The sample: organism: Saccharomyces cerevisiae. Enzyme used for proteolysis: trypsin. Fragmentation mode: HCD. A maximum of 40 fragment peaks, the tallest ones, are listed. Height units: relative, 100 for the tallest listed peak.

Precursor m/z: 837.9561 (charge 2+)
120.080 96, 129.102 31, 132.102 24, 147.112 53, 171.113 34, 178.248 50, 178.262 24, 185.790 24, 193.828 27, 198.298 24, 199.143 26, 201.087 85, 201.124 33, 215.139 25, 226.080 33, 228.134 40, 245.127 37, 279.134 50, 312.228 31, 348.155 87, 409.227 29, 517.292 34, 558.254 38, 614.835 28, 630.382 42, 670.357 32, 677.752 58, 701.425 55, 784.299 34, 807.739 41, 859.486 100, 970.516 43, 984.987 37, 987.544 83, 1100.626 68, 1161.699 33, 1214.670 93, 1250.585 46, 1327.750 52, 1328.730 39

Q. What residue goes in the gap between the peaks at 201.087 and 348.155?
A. Peak-to-peak difference 147.068; matches phenylalanine (F), residue mass 147.068.

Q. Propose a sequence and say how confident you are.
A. EAFLNLQSAALQLEK
Match confidence: 99%

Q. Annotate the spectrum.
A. 147.112 = y1; 517.292 = y4; 630.382 = y5; 701.425 = y6; 859.486 = y8; 987.544 = y9; 1100.626 = y10; 1214.670 = y11; 1327.750 = y12; 201.087 = b2; 348.155 = b3; 129.102 = y1-H2O; 970.516 = y9-NH3; 558.254 = b5-NH3; 670.357 = b6-H2O; 228.134 = int LN; 120.080 = immonium F

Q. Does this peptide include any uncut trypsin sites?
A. No missed cleavages.

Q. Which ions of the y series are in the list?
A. y1, y4, y5, y6, y8, y9, y10, y11 and y12.

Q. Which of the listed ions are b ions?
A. b2 and b3.

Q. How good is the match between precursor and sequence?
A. The mass error is -0.7 ppm, as the calculated m/z is 837.9567.